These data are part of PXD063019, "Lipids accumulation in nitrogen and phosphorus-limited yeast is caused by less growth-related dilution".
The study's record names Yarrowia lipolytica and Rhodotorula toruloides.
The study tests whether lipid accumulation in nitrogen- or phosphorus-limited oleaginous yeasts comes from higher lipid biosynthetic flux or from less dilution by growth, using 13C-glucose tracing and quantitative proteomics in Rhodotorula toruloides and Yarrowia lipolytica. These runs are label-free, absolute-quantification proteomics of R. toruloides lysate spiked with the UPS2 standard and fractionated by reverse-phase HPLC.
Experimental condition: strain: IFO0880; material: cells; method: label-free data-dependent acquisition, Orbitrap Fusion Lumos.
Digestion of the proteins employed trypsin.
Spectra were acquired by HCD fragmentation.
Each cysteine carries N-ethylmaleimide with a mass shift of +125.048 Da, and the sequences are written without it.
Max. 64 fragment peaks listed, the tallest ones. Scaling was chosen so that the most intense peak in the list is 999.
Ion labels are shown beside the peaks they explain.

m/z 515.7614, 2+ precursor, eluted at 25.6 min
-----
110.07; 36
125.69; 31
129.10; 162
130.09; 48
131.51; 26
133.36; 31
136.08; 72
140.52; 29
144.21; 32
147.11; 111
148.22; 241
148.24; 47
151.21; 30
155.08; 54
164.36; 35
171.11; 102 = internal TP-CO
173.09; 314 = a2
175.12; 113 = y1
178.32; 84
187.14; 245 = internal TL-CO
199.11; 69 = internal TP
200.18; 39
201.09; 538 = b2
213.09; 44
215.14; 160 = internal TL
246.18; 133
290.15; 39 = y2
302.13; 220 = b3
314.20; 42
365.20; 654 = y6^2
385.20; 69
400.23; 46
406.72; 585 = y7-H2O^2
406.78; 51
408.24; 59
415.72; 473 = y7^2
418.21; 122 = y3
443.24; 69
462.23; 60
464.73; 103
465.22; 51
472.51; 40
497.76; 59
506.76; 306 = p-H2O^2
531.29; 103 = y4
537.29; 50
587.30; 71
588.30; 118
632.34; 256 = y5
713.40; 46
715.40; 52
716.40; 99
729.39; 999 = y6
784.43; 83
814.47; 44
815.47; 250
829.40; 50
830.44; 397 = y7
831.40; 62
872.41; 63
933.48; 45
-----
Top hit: AETPTLQDR, 99%
Chemical formula: C42H71N13O17
Theoretical neutral mass: 1029.5091 Da
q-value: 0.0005
Precursor neutral mass: 1029.508 Da